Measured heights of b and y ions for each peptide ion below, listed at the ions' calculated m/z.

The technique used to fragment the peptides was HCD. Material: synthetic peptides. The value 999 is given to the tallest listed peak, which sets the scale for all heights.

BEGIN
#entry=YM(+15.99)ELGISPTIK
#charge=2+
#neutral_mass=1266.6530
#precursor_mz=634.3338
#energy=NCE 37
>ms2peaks
147.11 -- 273 [y1]
260.20 -- 344 [y2]
311.11 -- 744 [b2]
361.24 -- 125 [y3]
414.76 -- 2 [y8^2]
440.15 -- 384 [b3]
458.30 -- 999 [y4]
545.33 -- 488 [y5]
552.80 -- 2 [y10^2]
553.23 -- 18 [b4]
610.25 -- 17 [b5]
658.41 -- 64 [y6]
715.43 -- 473 [y7]
723.34 -- 6 [b6]
810.37 -- 3 [b7]
828.52 -- 207 [y8]
957.56 -- 202 [y9]
1104.60 -- 12 [y10]
END

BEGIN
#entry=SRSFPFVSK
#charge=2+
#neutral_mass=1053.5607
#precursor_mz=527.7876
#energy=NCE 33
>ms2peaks
147.11 -- 265 [y1]
234.14 -- 677 [y2]
239.62 -- 7 [b4^2]
244.14 -- 34 [b2]
288.15 -- 284 [b5^2]
331.17 -- 27 [b3]
333.21 -- 107 [y3]
361.68 -- 51 [b6^2]
411.22 -- 37 [b7^2]
454.73 -- 21 [b8^2]
478.24 -- 376 [b4]
480.28 -- 20 [y4]
575.29 -- 25 [b5]
577.33 -- 61 [y5]
722.36 -- 999 [b6]
724.40 -- 17 [y6]
811.43 -- 44 [y7]
821.43 -- 525 [b7]
908.46 -- 175 [b8]
END

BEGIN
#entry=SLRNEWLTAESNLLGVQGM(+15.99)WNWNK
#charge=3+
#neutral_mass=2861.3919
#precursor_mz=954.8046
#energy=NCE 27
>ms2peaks
147.11 -- 366 [y1]
261.16 -- 374 [y2]
447.24 -- 207 [y3]
540.24 -- 185 [y8^2]
561.28 -- 256 [y4]
589.77 -- 131 [y9^2]
600.31 -- 189 [b5]
600.80 -- 152 [b10^2]
618.28 -- 154 [y10^2]
674.83 -- 132 [y11^2]
701.34 -- 218 [b12^2]
757.88 -- 754 [b13^2]
786.39 -- 266 [b6]
892.47 -- 158 [b16^2]
899.47 -- 662 [b7]
951.41 -- 730 [y7]
956.50 -- 194 [b17^2]
1000.52 -- 156 [b8]
1071.56 -- 242 [b9]
1079.47 -- 598 [y8]
1178.54 -- 259 [y9]
1200.60 -- 364 [b10]
1235.56 -- 999 [y10]
1348.65 -- 292 [y11]
1401.68 -- 295 [b12]
1514.76 -- 138 [b13]
1684.87 -- 132 [b15]
1783.93 -- 137 [b16]
END

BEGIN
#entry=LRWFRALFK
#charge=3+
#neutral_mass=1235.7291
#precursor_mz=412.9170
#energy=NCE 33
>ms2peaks
147.11 -- 641 [y1]
270.19 -- 121 [b2]
294.18 -- 320 [y2]
380.22 -- 902 [b5^2]
415.74 -- 737 [b6^2]
456.27 -- 116 [b3]
472.28 -- 999 [b7^2]
545.82 -- 434 [b8^2]
943.56 -- 88 [b7]
END

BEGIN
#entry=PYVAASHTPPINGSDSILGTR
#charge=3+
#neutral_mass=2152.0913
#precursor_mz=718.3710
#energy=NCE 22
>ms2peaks
175.12 -- 532 [y1]
261.12 -- 662 [b2]
333.19 -- 159 [y3]
360.19 -- 300 [b3]
414.21 -- 149 [b8^2]
431.23 -- 145 [b4]
446.27 -- 228 [y4]
510.26 -- 150 [y10^2]
511.26 -- 144 [b10^2]
567.80 -- 290 [b11^2]
589.30 -- 100 [b6]
624.82 -- 391 [b12^2]
653.33 -- 189 [b13^2]
663.85 -- 999 [y13^2]
696.85 -- 233 [b14^2]
761.42 -- 165 [y7]
826.42 -- 133 [y16^2]
827.40 -- 444 [b8]
854.42 -- 193 [b17^2]
897.46 -- 518 [y18^2]
905.47 -- 249 [y9]
939.47 -- 287 [b19^2]
946.99 -- 562 [y19^2]
1019.51 -- 285 [y10]
1028.53 -- 176 [y20^2]
1326.70 -- 136 [y13]
END

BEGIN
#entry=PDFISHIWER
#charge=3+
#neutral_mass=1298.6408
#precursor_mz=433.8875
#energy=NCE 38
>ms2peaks
175.12 -- 635 [y1]
213.09 -- 388 [b2]
302.17 -- 27 [y4^2]
304.16 -- 164 [y2]
349.17 -- 21 [b6^2]
360.16 -- 251 [b3]
370.70 -- 298 [y5^2]
405.71 -- 20 [b7^2]
414.21 -- 191 [y6^2]
470.75 -- 52 [y7^2]
490.24 -- 999 [y3]
544.29 -- 23 [y8^2]
560.27 -- 44 [b5]
601.80 -- 18 [y9^2]
603.32 -- 861 [y4]
697.33 -- 23 [b6]
740.38 -- 300 [y5]
810.41 -- 57 [b7]
827.42 -- 805 [y6]
940.50 -- 168 [y7]
END

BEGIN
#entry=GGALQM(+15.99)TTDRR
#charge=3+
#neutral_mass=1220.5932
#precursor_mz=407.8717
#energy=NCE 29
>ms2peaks
115.05 -- 194 [b2]
166.11 -- 111 [y2^2]
175.12 -- 167 [y1]
186.09 -- 288 [b3]
299.17 -- 17 [b4]
324.67 -- 122 [y5^2]
331.22 -- 409 [y2]
398.19 -- 316 [y6^2]
462.22 -- 999 [y7^2]
518.76 -- 858 [y8^2]
554.28 -- 338 [y9^2]
582.79 -- 20 [y10^2]
END

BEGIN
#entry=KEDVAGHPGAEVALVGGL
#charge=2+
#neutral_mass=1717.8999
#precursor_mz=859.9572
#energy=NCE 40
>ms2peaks
132.10 -- 506 [y1]
189.12 -- 239 [y2]
246.14 -- 179 [y3]
258.14 -- 238 [b2]
373.17 -- 236 [b3]
446.22 -- 131 [b9^2]
481.74 -- 237 [b10^2]
543.28 -- 110 [b5]
546.26 -- 999 [b11^2]
595.79 -- 300 [b12^2]
600.30 -- 101 [b6]
737.36 -- 709 [b7]
891.43 -- 128 [b9]
1091.51 -- 97 [b11]
END